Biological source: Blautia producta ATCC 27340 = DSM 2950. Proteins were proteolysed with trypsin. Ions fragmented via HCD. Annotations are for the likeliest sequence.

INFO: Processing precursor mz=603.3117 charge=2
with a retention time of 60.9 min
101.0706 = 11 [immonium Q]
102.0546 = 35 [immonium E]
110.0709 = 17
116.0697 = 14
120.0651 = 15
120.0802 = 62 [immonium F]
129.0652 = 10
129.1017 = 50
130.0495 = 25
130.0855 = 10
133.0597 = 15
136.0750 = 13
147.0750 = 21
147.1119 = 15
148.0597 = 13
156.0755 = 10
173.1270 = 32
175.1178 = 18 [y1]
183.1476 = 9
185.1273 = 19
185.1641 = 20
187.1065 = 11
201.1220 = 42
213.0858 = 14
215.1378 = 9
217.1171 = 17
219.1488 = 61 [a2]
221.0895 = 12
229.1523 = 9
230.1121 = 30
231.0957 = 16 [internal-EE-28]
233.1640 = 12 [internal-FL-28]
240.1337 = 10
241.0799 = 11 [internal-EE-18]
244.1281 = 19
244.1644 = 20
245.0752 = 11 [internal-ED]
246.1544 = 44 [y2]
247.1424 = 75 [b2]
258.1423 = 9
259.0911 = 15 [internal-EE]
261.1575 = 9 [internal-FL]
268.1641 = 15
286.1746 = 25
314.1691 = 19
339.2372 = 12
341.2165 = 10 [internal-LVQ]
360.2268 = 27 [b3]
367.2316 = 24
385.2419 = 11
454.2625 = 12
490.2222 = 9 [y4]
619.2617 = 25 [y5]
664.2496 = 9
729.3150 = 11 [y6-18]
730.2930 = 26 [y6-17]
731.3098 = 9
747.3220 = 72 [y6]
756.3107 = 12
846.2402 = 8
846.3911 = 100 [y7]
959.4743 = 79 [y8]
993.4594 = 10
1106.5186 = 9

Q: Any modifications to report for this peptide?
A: Modifications to report: none.

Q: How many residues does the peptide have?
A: Residue count: 10.

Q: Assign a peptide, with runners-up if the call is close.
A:
1) VFLVQEEDAR (99%)

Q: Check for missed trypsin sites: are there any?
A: Zero.

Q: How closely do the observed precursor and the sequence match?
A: theoretical_mz=603.3117; error=0.0 ppm.

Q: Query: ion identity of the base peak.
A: That peak, m/z 846.3911, is y7: the last 7 residues (VQEEDAR), charge 1+.